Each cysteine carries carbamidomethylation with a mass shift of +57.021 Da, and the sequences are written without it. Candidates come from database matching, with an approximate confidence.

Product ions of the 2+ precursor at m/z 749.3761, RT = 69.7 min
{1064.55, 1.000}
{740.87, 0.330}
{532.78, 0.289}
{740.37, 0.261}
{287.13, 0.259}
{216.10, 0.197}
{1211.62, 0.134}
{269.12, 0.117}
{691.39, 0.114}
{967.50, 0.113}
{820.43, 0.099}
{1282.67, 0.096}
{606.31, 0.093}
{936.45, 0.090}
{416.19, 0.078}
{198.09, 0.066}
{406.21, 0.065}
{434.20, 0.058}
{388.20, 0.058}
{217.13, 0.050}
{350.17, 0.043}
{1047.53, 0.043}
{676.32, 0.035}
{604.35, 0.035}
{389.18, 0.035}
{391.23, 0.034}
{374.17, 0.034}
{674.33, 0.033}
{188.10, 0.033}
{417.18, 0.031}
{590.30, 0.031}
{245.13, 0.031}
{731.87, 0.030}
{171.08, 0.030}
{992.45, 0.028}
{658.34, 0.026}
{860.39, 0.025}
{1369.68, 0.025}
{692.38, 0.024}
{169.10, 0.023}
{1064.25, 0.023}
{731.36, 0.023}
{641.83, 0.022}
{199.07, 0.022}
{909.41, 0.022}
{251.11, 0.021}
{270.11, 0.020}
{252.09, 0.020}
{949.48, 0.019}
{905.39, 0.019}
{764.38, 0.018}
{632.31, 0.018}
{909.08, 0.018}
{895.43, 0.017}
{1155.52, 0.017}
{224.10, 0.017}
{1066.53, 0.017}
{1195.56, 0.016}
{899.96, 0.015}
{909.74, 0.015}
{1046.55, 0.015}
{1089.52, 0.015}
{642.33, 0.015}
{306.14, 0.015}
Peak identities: 391.23: y3, 604.35: y5, 691.39: y6, 820.43: y7, 967.50: y8, 1064.55: y9, 532.78: y9^2, 1211.62: y10, 606.31: y10^2, 641.83: y11^2, 1369.68: y12, 216.10: b2, 287.13: b3, 434.20: b4, 676.32: b12^2, 949.48: y8-18, 1046.55: y9-18, 1047.53: y9-17, 198.09: b2-18, 199.07: b2-17, 269.12: b3-18, 270.11: b3-17, 416.19: b4-18, 1089.52: b10-18, 188.10: a2, 740.37: parent-18^2, 740.87: parent-17^2, 217.13: internal FP-28, 245.13: internal FP, 306.14: internal SAF, 374.17: internal PFE, 674.33: internal PFESGR
Likeliest peptide: QSAFPFESGRPFK (confidence 0.99)
Modifications: none
Chemical formula: C70H100N18O19
Monoisotopic mass: 1496.7412 Da
Precursor error: -2.4 ppm
Explained intensity: 80%
Observed mass: 1496.738 Da
Residues the ladder does not order: G9-R10, P11-F12

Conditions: The sample comes from Cricetulus griseus. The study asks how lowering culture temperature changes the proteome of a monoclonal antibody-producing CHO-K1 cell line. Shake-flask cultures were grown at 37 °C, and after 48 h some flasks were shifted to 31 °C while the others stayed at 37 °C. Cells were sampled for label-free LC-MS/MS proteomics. Sample conditions: strain: CHO-K1 (monoclonal antibody producing); material: cells; medium: SFM-II; treatment: 37 °C (no shift). Proteolysis was carried out with trypsin. Data were collected with HCD fragmentation on Orbitrap Eclipse.